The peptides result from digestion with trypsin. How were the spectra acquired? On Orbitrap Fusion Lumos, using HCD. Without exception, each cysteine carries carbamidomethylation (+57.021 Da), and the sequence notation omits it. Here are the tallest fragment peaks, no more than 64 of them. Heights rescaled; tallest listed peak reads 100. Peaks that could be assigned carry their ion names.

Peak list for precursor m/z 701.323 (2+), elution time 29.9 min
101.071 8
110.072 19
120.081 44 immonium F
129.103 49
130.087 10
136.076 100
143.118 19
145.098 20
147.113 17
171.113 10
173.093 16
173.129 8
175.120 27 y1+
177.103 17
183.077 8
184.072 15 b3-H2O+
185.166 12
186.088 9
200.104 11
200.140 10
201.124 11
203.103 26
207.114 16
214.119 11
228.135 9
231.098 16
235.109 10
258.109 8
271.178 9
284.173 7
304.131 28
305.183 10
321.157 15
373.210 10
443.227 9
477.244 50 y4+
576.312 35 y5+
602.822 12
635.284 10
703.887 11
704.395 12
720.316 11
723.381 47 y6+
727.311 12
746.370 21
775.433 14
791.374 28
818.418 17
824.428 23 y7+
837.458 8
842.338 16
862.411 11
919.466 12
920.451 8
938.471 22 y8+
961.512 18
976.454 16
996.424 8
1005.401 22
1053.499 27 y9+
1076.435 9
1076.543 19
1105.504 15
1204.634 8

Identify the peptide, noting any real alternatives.
1. GSGFDNTFVSNTR - secure, 99%

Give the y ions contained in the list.
y1, y4, y5, y6, y7, y8 and y9.